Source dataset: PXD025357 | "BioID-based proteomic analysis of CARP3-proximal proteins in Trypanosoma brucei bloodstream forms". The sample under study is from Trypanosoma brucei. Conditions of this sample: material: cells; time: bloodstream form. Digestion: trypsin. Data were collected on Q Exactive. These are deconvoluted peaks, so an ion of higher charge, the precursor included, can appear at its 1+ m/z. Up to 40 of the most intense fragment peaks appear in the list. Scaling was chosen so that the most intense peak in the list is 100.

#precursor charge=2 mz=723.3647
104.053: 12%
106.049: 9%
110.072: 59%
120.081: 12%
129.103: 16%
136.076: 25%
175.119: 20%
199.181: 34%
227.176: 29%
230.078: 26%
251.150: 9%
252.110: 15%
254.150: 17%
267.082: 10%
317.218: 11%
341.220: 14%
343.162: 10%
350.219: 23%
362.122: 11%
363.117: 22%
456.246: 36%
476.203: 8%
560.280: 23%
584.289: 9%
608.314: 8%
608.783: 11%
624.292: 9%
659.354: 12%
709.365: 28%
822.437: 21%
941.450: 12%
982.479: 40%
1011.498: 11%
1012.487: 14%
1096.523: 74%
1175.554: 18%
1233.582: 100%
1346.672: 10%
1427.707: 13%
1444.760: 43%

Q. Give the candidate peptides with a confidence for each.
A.
1. VLHNC(cam)ITFTANR 0.90

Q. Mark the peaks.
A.
110.072	imm. H
120.081	imm. F
175.119	y1+
251.150	LH internal
252.110	HN internal
350.219	b3+
608.314	y5+
608.783	y10-NH3++
624.292	b5+
709.365	y6+
982.479	y8+
1096.523	y9+
1233.582	y10+
1346.672	y11+

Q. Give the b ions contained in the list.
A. b3 and b5.

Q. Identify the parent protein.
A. Calpain, putative (Tb08.28A12.350, Q57WJ7), residues 688 to 699.